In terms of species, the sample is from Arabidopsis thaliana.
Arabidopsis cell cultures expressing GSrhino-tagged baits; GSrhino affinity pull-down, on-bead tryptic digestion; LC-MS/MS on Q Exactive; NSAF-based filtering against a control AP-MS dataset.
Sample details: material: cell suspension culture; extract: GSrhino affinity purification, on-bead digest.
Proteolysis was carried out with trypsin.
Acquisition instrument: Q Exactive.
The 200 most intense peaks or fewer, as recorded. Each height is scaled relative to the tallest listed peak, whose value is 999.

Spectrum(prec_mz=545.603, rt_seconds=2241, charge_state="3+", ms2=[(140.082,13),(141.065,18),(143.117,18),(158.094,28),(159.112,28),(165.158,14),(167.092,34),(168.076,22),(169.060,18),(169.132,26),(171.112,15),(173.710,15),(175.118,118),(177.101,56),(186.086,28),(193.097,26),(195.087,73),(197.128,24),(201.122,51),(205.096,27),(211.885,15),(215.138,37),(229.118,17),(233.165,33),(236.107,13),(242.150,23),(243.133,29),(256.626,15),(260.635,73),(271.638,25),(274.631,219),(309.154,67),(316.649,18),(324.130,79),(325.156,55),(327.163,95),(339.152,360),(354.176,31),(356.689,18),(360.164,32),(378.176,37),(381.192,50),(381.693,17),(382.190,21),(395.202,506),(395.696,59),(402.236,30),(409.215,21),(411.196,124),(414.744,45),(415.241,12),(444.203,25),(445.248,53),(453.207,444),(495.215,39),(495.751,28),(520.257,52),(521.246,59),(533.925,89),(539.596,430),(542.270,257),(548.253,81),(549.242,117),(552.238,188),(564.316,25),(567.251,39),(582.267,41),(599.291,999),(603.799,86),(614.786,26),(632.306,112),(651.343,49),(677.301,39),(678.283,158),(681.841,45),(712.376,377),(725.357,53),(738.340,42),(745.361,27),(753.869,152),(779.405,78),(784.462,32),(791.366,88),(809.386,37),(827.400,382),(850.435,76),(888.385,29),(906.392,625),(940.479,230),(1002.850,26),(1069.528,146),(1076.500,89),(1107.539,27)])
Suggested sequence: QGSVGHELDLGFGYR (confidence 0.99)
Molecular formula: C72H107N21O23
Theoretical neutral mass: 1633.7849 Da
Precursor neutral mass: 1633.787 Da
Residues whose order the peaks leave open: G13-Y14
Peak annotations:
- LG-CO internal, 143.12
- a2, 158.09
- GH-CO internal, 167.09
- b2-H2O, 168.08
- b2-NH3, 169.06
- LG internal, 171.11
- y1, 175.12
- GF-CO internal, 177.10
- b2, 186.09
- GH internal, 195.09
- LD-CO internal, 201.12
- GF internal, 205.10
- EL-CO internal, 215.14
- LD internal, 229.12
- EL internal, 243.13
- y4(2+), 271.64
- b6-H2O(2+), 274.63
- GHE internal, 324.13
- b7-H2O(2+), 339.15
- b4-H2O, 354.18
- y6(2+), 356.69
- y3-NH3, 378.18
- y3, 395.20
- b8-H2O(2+), 395.70
- b5-H2O, 411.20
- b9-H2O(2+), 453.21
- HELD internal, 495.22
- p-H2O(3+), 539.60
- y4, 542.27
- b6-H2O, 548.25
- b6-NH3, 549.24
- y5-NH3, 582.27
- y5, 599.29
- y10(2+), 603.80
- y11(2+), 632.31
- b7-H2O, 677.30
- b7-NH3, 678.28
- y12(2+), 681.84
- y6, 712.38
- y13(2+), 725.36
- y14-NH3(2+), 745.36
- y14(2+), 753.87
- b8-NH3, 791.37
- y7-H2O, 809.39
- y7, 827.40
- b9-NH3, 906.39
- y8, 940.48
- y9, 1069.53
- b11-NH3, 1076.50